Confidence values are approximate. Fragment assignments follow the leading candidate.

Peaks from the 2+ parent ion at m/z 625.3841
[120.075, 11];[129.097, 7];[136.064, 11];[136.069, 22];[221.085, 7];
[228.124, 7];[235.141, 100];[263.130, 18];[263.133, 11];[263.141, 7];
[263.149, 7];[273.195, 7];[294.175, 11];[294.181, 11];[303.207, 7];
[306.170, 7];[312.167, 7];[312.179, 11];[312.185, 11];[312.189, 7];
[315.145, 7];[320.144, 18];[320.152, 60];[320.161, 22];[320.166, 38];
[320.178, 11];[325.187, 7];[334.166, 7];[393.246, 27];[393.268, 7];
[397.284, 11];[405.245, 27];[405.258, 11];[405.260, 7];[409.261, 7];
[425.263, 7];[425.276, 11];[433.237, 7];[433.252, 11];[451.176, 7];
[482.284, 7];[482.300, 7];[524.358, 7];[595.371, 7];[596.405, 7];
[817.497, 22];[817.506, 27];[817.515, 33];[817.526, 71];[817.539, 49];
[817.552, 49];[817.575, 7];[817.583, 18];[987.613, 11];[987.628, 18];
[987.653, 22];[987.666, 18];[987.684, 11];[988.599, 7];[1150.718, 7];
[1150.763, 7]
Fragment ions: 294.181 -> y2, 393.246 -> y3, 817.515 -> y7, 409.261 -> y7++, 987.628 -> y9, 263.141 -> b2, 320.161 -> b3, 433.237 -> b4, 235.141 -> a2, 312.189 -> LPT internal, 425.276 -> LPTL internal
Interpretation: VYGLPTLIVFK
Assignment confidence: 98%
Next best: none close
Modifications: none | Formula: C63H100N12O14 | Precursor error: +4.4 ppm | Protein match: Thioredoxin x (TRXx, Q84XR9) | Measured neutral mass: 1248.754 Da | Residues the ladder does not order: V1-Y2, P5-I8, F10-K11

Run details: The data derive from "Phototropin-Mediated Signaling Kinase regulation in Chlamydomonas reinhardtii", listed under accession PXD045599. This sample is of Chlamydomonas reinhardtii origin. Digest: trypsin. Tandem mass spectra were obtained on TripleTOF 5600.